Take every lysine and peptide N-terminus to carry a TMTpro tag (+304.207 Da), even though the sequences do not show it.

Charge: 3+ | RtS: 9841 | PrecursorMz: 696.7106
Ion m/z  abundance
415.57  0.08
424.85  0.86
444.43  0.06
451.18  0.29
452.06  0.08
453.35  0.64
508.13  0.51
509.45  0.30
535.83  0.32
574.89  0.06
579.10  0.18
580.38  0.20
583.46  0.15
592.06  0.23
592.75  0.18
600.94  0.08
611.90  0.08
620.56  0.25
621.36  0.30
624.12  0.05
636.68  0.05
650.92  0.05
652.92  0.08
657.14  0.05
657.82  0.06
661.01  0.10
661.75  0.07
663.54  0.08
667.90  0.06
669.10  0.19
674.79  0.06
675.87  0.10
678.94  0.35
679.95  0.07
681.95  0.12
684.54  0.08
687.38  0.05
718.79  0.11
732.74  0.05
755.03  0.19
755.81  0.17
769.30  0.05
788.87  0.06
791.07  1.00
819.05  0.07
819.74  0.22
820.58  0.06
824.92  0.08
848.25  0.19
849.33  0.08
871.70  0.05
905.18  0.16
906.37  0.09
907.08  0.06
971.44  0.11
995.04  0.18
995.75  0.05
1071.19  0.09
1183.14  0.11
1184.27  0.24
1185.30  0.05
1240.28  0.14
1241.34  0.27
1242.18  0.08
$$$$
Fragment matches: 791.07 b13++ | 424.85 y6++ | 453.35 y7++ | 508.13 y2 | 535.83 b7++ | 509.45 y8++ | 451.18 y1 | 620.56 b9++ | 592.06 a3 or b8++ | 848.25 y6 | 669.10 b10++ | 579.10 y3 | 905.18 y7 or b6-H2O | 583.46 y9++ or b8-H2O++ | 1240.28 b9 | 611.90 y10++ or b9-H2O++ | 849.33 y6 13C | 452.06 y1 13C
Peptide: EGEVFGFLGPN(deam)GAGK
Certainty: strong, 85%
Other possibilities: nothing close
Modified residues: deamidation on N11
Elemental formula: C83[13C]14H148N18[15N]4O28
Theoretical neutral mass: 2087.1185 Da
Error: -4.1 ppm
Explained intensity: 54%
Backbone bonds with an ion: 7 of 14
Neutral mass: 2087.110 Da
Residues the ladder does not order: E1-F7, N11-G12

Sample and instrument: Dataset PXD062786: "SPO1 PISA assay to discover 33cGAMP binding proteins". Species of origin: Bacillus phage SPO1. Experimental condition: material: phage-infected cell lysate; extract: soluble protein after heat treatment (PISA); multiplexed conditions: buffer control, 3′3′-cGAMP 200 µM, 3′3′-cGG 200 µM; heat gradient 48–58 °C. enzyme=trypsin. The measurements used Orbitrap Eclipse as the mass spectrometer and CID for fragmentation. Low-resolution MS/MS; allow 0.5 m/z on fragment masses.